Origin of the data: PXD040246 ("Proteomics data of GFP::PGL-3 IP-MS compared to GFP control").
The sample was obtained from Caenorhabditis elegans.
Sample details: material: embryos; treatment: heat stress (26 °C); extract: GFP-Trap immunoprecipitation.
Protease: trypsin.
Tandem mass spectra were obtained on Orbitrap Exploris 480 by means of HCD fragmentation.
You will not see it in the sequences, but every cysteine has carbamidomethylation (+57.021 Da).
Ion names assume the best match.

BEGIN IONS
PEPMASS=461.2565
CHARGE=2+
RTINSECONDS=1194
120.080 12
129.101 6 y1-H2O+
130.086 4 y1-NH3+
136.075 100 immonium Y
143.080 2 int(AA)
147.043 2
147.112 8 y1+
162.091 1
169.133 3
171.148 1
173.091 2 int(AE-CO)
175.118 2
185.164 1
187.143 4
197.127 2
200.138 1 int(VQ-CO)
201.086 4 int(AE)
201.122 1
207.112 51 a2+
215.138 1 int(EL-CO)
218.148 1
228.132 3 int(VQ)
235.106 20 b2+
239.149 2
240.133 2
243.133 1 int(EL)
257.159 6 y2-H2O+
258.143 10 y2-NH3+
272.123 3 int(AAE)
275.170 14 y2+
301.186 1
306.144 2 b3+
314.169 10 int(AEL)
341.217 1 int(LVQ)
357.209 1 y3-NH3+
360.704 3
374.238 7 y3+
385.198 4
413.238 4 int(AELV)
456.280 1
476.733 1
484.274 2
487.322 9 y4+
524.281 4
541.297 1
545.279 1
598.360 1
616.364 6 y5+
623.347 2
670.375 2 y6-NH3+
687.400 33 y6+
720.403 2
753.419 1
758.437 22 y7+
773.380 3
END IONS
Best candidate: YAAELVQK
Confidence in the match: confident, 99%
Runners-up: none close
Modified residues: none; Calculated monoisotopic mass: 920.4967 Da; Mass error: +1.9 ppm; Matched intensity: 84%; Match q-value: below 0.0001; From protein: SUMO-conjugating enzyme UBC9 (ubc-9, Q95017); Residues: 155-162; Species: Caenorhabditis elegans